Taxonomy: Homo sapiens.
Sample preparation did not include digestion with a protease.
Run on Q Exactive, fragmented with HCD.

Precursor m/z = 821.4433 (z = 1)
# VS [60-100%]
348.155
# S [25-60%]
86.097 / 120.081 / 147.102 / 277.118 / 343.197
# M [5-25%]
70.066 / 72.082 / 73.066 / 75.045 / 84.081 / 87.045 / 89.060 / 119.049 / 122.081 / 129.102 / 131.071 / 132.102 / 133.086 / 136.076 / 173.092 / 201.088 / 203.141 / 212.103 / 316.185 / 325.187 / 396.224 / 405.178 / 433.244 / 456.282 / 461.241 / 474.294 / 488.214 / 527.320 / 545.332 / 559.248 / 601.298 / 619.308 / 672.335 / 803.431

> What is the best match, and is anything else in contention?
FEALGTAL (99%)

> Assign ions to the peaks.
* 132.102 = y1
* 203.141 = y2
* 474.294 = y5
* 545.332 = y6
* 277.118 = b2
* 348.155 = b3
* 461.241 = b4
* 619.308 = b6
* 343.197 = y4-18
* 456.282 = y5-18
* 527.320 = y6-18
* 601.298 = b6-18
* 672.335 = b7-18
* 433.244 = a4
* 803.431 = precursor-18
* 173.092 = int. TA
* 201.088 = int. EA
* 86.097 = imm(L/I)
* 120.081 = imm(F)

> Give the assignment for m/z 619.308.
The peak at m/z 619.308 is assigned to b6, which represents the first 6 residues (FEALGT), charge 1+.

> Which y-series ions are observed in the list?
y1, y2, y5 and y6.